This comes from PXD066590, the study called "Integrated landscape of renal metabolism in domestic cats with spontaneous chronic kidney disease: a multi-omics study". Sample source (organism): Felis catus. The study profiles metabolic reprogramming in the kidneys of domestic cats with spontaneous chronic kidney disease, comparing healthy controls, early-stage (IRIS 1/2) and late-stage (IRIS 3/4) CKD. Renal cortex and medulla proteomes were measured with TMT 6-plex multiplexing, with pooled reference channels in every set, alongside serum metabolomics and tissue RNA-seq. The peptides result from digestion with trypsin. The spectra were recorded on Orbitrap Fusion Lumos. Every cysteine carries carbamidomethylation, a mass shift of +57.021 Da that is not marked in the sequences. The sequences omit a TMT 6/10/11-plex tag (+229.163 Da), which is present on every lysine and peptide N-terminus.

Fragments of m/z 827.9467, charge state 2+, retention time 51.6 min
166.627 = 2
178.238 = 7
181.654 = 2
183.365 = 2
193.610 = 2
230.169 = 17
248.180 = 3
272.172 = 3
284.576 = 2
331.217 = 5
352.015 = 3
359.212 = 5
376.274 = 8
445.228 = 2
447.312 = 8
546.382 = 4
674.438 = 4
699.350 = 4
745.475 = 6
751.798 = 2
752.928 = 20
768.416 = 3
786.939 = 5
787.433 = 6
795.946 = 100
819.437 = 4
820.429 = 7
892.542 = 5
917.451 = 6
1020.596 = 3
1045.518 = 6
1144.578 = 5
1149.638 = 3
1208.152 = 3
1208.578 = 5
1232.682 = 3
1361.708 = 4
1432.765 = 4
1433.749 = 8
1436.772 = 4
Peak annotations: 376.274 -> y1, 447.312 -> y2, 546.382 -> y3, 674.438 -> y4, 745.475 -> y5, 892.542 -> y6, 1020.596 -> y7, 1149.638 -> y8, 359.212 -> b1, 1208.578 -> b8, 1232.682 -> y9-CH4SO, 699.350 -> b4-CH4SO, 917.451 -> b6-CH4SO, 1045.518 -> b7-CH4SO, 1144.578 -> b8-CH4SO, 331.217 -> a1, 795.946 -> precursor-CH4SO++, 819.437 -> precursor-NH3++, 230.169 -> intact tag
ID: EM(ox)EQFAQVAK
Conf.: almost certain
PTMs: oxidation on M2; Calculated monoisotopic mass: 1653.8802 Da; Mass error: -0.8 ppm; Share of listed intensity explained: 68%; Backbone bonds with an ion: 9 of 9; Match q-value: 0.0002; Species: Felis catus; Measured neutral mass: 1653.879 Da